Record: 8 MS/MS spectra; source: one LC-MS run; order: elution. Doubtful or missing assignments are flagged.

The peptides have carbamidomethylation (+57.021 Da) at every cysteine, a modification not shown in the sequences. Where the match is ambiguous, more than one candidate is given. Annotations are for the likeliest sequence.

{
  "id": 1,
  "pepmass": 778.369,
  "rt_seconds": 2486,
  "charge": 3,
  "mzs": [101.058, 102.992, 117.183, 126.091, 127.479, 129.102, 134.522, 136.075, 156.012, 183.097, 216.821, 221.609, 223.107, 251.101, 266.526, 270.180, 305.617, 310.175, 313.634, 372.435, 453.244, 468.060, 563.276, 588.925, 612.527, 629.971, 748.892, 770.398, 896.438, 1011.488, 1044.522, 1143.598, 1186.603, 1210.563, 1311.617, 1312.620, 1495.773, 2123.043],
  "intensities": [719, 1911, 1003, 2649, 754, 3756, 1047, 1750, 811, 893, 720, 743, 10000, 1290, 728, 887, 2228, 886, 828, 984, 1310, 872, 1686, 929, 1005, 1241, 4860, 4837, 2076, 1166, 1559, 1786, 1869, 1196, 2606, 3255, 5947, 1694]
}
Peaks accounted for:
223.11 a2+
129.10 y1-H2O+
1312.62 y12+ isotope
126.09 K(ac)-NH3 immonium
1311.62 y12+
896.44 y8+
136.08 Y immonium
251.10 b2+
1210.56 y11+
Leading candidate: SYDTGEVK[Acetyl]VTAENPEGVTEHK selected as M+1, weak, 60%; else something unlisted, weak, 40%
Neutral mass: 2332.085 Da (M+1 peak)

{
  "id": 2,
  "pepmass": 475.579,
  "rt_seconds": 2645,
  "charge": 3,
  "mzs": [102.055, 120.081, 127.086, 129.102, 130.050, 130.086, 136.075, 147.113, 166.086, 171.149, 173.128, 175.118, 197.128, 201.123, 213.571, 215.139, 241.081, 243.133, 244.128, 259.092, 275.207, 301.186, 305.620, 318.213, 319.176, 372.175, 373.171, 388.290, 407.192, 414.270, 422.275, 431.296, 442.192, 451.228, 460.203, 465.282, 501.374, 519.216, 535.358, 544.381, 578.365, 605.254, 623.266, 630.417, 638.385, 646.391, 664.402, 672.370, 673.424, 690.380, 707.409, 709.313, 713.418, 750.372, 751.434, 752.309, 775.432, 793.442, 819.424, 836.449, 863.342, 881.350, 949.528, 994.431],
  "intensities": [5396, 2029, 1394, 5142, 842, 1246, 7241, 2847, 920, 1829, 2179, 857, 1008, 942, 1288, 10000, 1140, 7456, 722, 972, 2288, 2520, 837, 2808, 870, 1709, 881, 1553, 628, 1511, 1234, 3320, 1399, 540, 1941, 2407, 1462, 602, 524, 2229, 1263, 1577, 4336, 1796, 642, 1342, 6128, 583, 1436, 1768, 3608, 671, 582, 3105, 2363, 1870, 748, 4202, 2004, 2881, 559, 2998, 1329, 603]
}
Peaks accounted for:
136.08 Y immonium
102.06 E immonium
129.10 y1-H2O+
623.27 b5+
431.30 y3+
881.35 b7+
147.11 y1+
318.21 y2+
301.19 y2-NH3+
544.38 y4+
460.20 b4+
752.31 b6+
372.18 int EEL
605.25 b5-H2O+
414.27 y3-NH3+
673.42 y5+
442.19 b4-H2O+
130.09 y1-NH3+
373.17 b3+
244.13 b2+
994.43 b8+
863.34 b7-H2O+
Leading candidate: KDESYEELLK[Carbamyl]K, strong, 90%
Modified residues: carbamylation on K10 | Neutral mass: 1423.715 Da | Order not shown by the fragments: K1-D2

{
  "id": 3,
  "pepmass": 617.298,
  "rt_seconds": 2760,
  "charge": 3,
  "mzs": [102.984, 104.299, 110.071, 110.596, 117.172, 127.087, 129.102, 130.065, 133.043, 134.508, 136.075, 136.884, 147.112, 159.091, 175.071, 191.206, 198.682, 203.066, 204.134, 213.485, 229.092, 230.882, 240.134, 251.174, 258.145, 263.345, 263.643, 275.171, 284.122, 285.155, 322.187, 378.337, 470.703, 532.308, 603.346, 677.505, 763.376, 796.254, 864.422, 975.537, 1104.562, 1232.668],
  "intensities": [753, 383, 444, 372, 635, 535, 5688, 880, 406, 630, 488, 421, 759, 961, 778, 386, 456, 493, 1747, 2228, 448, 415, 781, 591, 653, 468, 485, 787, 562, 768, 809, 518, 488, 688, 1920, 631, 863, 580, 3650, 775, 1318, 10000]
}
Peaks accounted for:
129.10 y1-H2O+
864.42 y8+
603.35 y6+
159.09 W immonium
763.38 y7+
275.17 y2+
175.07 a2+
147.11 y1+
532.31 y5+
258.15 y2-NH3+
284.12 b3-H2O+
203.07 b2+
133.04 C(cam) immonium
Leading candidate: DSVNNK[Acetyl]WVTCASAVQK selected as M+1, weak, 55%; else DSVNN[Deamidated]K[Acetyl]WVTCASAVQK, very weak, 20%; else DSVN[Deamidated]NK[Acetyl]WVTCASAVQK, very weak, 15%
Neutral mass: 1848.872 Da (M+1 peak)

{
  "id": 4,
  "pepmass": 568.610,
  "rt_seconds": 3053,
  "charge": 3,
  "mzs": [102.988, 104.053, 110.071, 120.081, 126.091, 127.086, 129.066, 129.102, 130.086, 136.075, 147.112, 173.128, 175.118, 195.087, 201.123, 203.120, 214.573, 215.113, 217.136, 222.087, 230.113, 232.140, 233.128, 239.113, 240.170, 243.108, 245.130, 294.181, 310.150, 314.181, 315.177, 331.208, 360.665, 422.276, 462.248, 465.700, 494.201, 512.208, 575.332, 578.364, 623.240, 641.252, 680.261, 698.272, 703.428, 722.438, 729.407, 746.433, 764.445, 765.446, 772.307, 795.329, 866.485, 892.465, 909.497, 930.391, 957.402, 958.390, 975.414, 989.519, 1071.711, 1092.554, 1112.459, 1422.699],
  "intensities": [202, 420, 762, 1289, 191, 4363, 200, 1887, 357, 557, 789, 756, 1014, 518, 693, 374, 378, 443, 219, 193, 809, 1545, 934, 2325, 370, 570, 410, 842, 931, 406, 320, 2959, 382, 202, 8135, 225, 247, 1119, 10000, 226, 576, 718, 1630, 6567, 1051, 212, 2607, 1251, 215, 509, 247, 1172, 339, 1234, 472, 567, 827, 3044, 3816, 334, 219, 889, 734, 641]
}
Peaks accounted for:
575.33 y5+
462.25 y4+
698.27 b7+
958.39 b9+
331.21 y3+
239.11 b2+
680.26 b7-H2O+
232.14 y2+
795.33 b8+
512.21 b5+
175.12 y1+
310.15 b3+
110.07 H immonium
641.25 b6+
623.24 b6-H2O+
930.39 a9+
136.08 Y immonium
215.11 y2-NH3+
104.05 M immonium
245.13 int LM
314.18 y3-NH3+
494.20 b5-H2O+
217.14 int LM-CO
126.09 K(ac)-NH3 immonium
Leading candidate: THASDEGPYK[Acetyl]LMVGR selected as M+1, very strong, 99%
Modified residues: acetylation on K10 | Neutral mass: 1702.808 Da (M+1 peak) | Order not shown by the fragments: T1-H2, S4-D5

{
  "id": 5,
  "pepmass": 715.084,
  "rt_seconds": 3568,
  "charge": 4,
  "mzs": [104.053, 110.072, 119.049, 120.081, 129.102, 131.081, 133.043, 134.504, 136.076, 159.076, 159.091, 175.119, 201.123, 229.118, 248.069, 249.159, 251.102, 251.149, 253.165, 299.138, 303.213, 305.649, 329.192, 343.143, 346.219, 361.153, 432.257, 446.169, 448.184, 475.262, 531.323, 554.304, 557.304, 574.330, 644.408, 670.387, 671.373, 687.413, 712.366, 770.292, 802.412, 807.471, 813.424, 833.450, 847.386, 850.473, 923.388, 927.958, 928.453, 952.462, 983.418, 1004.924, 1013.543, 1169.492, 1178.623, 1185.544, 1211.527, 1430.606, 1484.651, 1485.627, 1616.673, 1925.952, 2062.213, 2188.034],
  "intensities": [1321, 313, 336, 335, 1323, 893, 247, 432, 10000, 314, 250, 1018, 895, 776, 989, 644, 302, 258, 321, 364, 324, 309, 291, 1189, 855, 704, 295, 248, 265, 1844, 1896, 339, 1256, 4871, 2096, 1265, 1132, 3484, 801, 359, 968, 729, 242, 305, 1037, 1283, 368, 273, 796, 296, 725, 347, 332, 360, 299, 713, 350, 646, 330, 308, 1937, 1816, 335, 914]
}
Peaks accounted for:
136.08 Y immonium
574.33 y4+
687.41 y5+
1616.67 b15+
475.26 y3+
850.47 y6+
670.39 y5-NH3+
557.30 y4-NH3+
343.14 b3-H2O+
847.39 b7+
175.12 y1+
248.07 b2+
201.12 int SL
346.22 y2+
229.12 int DI
361.15 b3+
1430.61 b13+
1013.54 y7+
833.45 y6-NH3+
329.19 y2-NH3+
448.18 b4+
159.09 y3+++
133.04 a1+
Leading candidate: CSLSWGRPQEDGGADIDYYIVEK[Carbamyl]R, strong, 90%
Modified residues: carbamylation on K23 | Neutral mass: 2856.307 Da | Order not shown by the fragments: C1-S2, W5-R7, P8-G13, A14-D15, I16-D17

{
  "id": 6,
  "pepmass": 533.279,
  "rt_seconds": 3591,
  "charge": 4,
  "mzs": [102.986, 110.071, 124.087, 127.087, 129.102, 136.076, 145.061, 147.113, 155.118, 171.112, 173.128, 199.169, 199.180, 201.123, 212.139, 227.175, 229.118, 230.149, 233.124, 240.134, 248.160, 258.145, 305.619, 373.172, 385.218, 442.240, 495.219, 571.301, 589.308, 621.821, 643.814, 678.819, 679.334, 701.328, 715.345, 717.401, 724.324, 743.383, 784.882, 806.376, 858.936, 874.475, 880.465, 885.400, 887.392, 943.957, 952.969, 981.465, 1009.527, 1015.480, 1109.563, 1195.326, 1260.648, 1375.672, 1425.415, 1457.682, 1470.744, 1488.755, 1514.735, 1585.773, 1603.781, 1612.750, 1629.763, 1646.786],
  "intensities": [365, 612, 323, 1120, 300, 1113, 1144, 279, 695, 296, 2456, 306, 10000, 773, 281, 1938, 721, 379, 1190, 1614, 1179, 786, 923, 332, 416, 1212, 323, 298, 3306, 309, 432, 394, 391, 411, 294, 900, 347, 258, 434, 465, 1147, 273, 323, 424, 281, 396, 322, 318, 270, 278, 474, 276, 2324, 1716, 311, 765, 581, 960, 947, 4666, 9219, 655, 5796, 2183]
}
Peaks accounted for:
199.18 a2+
589.31 y5+
227.18 b2+
442.24 y4+
248.16 y2+
136.08 Y immonium
110.07 H immonium
385.22 y3+
230.15 y2-H2O+
129.10 y1-H2O+
571.30 y5-H2O+
147.11 y1+
Leading candidate: LLASIDIDHTQYK[Acetyl]FGHTK selected as M+1, strong, 85%; else something unlisted, very weak, 15%
Modified residues: acetylation on K13 | Neutral mass: 2129.087 Da (M+1 peak) | Order not shown by the fragments: A3-K13

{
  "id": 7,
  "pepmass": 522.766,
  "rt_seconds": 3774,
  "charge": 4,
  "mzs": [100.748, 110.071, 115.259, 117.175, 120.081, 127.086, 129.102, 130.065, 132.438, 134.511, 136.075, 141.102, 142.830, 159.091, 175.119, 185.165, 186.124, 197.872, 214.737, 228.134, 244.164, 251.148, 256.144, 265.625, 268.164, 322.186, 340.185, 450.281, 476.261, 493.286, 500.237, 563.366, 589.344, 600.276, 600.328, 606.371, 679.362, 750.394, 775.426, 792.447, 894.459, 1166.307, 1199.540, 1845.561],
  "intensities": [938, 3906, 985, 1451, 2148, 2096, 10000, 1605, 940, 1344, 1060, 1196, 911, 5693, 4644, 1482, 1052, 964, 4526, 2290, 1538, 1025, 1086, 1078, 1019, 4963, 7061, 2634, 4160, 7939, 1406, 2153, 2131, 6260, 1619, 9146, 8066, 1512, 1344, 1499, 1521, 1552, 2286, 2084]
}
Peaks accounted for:
606.37 y4+
493.29 y3+
600.28 b12++
159.09 W immonium
322.19 y2+
175.12 y1+
476.26 y3-NH3+
110.07 H immonium
1199.54 b12+
120.08 F immonium
589.34 y4-NH3+
792.45 y5+
775.43 y5-NH3+
265.63 b5-H2O++
186.12 b2+
251.15 int HI
Leading candidate: GKCTTDHISAAGPWLK[Carbamyl]FR, weak, 40%; else something unlisted, weak, 60%
Neutral mass: 2087.035 Da

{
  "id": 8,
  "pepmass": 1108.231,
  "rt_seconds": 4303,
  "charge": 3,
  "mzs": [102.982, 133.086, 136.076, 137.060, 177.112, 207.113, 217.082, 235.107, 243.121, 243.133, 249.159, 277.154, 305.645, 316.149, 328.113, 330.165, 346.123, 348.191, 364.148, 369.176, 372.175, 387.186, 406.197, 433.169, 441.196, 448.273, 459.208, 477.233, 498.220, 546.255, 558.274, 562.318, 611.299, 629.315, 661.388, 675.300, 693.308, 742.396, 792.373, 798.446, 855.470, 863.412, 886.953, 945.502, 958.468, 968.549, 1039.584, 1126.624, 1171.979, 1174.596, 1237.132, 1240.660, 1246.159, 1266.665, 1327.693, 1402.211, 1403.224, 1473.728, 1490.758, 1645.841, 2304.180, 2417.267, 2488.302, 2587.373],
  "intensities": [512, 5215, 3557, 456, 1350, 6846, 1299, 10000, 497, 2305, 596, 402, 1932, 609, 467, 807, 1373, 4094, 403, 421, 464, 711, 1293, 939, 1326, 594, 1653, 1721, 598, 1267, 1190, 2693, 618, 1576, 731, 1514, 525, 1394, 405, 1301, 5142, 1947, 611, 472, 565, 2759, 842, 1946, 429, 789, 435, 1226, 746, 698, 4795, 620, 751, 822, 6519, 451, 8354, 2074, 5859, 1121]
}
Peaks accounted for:
235.11 b2+
207.11 a2+
1490.76 y14+
855.47 y8+
1327.69 y13+
348.19 b3+
136.08 Y immonium
968.55 y9+
562.32 y5+
243.13 int LE
863.41 b8+
1126.62 y11+
477.23 b4+
459.21 int LESE
675.30 b6-H2O+
346.12 int ESE
798.45 y7+
217.08 int ES
406.20 int YLE
546.26 b5-H2O+
1240.66 y12+
1039.58 y10+
1473.73 y14-NH3+
330.17 int LES
661.39 y6+
387.19 int SEVA
316.15 int SEV
249.16 int YL-CO
448.27 y4+
693.31 b6+
328.11 int ESE-H2O
372.18 int EEL
792.37 b7+
277.15 int YL
Leading candidate: AYLESEVAISEELVQK[Acetyl]YSNSALGHVNSTIK selected as M+1, very strong, 98%
Modified residues: acetylation on K16 | Neutral mass: 3321.671 Da (M+1 peak) | Order not shown by the fragments: A1-Y2, S5-E6, I9-K16, S27-K30

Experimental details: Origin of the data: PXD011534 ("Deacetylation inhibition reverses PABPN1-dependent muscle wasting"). The material is from Mus musculus. Protease: trypsin. Run on Q Exactive.